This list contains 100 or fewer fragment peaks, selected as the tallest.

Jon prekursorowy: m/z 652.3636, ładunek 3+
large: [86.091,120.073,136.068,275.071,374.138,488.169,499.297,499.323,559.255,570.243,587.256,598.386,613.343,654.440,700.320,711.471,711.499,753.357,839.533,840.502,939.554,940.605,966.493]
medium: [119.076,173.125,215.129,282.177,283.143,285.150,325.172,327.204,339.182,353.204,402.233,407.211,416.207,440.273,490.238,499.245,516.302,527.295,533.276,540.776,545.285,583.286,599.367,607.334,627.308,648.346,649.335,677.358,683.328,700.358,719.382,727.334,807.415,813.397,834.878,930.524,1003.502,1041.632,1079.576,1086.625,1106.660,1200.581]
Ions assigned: 327.20 is internal NVL; 499.32 is y_5; 570.24 is b_5-NH3; 587.26 is b_5; 598.39 is y_6; 683.33 is b_6-NH3; 700.36 is b_6; 711.47 is y_7; 839.53 is y_8; 1041.63 is y_10
Match: NC[Carbamidomethyl]VNVLITTTQLVPALAK
Probability: 90%
Alternative assignments: none found
Calculated monoisotopic mass: 1954.0921 Da
Error: -11.8 ppm
Bonds covered: 7 of 17
Protein's organism: Homo sapiens

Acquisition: The biological material was derived from Homo sapiens. Conditions of this sample: strain: induced pluripotent stem cell line 606A1, passage 46; material: cell lysate. Digestion: trypsin. Recorded on TripleTOF 5600.